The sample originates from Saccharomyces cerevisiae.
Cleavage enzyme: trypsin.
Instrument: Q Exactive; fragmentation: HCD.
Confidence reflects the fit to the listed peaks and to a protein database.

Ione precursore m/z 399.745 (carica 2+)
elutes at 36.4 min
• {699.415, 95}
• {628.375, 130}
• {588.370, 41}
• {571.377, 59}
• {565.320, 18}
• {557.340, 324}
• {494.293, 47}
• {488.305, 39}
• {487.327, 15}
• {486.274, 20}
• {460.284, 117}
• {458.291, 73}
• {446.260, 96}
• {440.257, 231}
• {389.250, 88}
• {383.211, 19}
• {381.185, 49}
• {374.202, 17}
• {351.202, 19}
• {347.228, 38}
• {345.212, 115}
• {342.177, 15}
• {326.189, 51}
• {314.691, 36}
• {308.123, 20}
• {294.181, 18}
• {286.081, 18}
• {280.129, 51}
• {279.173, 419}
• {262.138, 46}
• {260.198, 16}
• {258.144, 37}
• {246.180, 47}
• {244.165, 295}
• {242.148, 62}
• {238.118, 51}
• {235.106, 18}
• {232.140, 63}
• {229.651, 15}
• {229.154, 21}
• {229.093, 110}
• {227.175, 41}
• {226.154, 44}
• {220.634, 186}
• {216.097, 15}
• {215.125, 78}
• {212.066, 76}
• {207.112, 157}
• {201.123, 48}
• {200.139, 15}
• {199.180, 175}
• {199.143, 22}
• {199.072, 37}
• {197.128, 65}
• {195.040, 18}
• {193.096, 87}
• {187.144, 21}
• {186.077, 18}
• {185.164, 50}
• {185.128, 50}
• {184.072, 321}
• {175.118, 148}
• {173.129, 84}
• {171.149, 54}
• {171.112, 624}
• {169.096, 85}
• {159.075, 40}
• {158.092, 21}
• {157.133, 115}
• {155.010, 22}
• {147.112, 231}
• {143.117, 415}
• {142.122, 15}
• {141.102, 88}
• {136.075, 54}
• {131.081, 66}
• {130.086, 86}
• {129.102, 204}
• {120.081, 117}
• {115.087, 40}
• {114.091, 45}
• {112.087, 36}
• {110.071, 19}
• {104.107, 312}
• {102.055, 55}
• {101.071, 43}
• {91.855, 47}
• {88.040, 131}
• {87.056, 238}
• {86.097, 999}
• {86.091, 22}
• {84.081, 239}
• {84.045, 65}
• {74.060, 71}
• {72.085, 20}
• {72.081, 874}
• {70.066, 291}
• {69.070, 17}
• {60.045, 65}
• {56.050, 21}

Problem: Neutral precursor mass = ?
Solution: Take the m/z, subtract 1.00728, multiply what remains by 2, and you get 797.475 Da.

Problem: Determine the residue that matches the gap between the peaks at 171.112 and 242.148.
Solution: Gap of 71.036 observed, consistent with residue mass 71.037 for alanine (A).

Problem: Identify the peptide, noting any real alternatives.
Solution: VAAPATLR 0.99

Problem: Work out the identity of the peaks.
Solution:
175.118  y(1)
389.250  y(3)
460.284  y(4)
557.340  y(5)
279.173  y(5)^2
628.375  y(6)
314.691  y(6)^2
699.415  y(7)
171.112  b(2)
242.148  b(3)
158.092  y(1)-NH3
143.117  a(2)
141.102  internal AP-CO
169.096  internal AP
70.066  Imm-P
72.081  Imm-V
74.060  Imm-T
86.097  Imm-L/I
112.087  Imm-R-NH3

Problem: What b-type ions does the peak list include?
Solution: b2 and b3.